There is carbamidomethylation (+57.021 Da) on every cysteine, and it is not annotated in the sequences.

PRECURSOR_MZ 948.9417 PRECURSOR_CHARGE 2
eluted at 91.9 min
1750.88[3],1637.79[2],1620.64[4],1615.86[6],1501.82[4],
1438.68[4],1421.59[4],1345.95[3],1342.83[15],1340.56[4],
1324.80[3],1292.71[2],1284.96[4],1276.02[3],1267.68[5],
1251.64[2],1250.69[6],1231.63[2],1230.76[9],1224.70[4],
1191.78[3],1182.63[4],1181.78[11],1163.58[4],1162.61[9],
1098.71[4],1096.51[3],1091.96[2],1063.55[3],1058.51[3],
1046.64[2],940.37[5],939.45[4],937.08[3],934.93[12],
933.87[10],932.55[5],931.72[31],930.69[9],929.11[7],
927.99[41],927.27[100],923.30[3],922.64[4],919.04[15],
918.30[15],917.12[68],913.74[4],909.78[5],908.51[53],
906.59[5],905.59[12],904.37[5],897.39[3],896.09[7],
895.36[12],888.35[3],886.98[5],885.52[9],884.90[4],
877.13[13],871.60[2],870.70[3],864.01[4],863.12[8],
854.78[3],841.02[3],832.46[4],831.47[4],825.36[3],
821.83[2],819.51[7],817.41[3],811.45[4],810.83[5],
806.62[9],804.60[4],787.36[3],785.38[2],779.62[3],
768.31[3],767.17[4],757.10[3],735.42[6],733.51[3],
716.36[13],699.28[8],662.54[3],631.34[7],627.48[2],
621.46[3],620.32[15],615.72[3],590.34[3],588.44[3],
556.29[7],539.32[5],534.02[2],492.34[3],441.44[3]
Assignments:
588.44,y5+
735.42,y6+ +F
1181.78,y10+
863.12,y15++
716.36,b6+
787.36,b7+ +A
1063.55,b9+ +M[Oxidation]E
1162.61,b10+ +V
1438.68,b12+ +FE
1637.79,b14+ +QA
1750.88,b15+ +L
441.44,y4-H2O+
699.28,b6-NH3+
1292.71,b11-NH3+
1421.59,b12-NH3+
1620.64,b14-NH3+
1182.63,y10+ iso1
First choice: [Carbamyl]-ERTGNDAM[Oxidation]EVFEQALK
Confidence in the match: 0.70
Alternatives: something unlisted 0.30

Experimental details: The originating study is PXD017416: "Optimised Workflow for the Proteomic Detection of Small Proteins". Material from Bacillus subtilis subsp. subtilis str. 168 was analysed. Sample details: strain: 168 trp+; material: cells; extract: Lys-C digest; method: LTQ Orbitrap Elite, CID. For these spectra the fragmentation method was CID. The fragment scans are low resolution (about ±0.5 m/z).